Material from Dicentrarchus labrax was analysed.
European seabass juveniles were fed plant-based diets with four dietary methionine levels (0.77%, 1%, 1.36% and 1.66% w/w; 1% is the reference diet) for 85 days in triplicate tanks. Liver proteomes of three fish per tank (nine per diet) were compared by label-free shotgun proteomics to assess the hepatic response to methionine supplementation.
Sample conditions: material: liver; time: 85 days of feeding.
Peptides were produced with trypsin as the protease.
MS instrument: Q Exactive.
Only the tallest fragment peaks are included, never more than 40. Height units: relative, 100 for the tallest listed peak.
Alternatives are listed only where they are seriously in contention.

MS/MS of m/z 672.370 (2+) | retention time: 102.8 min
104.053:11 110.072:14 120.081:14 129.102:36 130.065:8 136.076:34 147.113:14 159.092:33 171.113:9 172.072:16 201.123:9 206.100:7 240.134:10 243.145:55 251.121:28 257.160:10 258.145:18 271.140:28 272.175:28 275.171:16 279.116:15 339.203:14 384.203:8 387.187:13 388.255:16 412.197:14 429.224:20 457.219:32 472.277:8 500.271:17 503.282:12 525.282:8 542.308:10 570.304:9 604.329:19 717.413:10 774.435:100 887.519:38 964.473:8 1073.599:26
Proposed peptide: GGGVWIGLTDIQK (99%)
Molecular formula: C61H98N16O18 | Calculated mass: 1342.7245 Da | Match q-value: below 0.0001 | Observed mass: 1342.725 Da | Order taken from the database: none
Peak annotations:
  129.10 y1-H2O+
  147.11 y1+
  159.09 Imm-W
  171.11 int IG
  172.07 b3+
  243.15 a4+
  257.16 y2-H2O+
  258.15 y2-NH3+
  271.14 b4+
  275.17 y2+
  387.19 int GLTD
  388.26 y3+
  429.22 a5+
  457.22 b5+
  503.28 y4+
  542.31 a6+
  570.30 b6+
  604.33 y5+
  717.41 y6+
  774.44 y7+
  887.52 y8+
  1073.60 y9+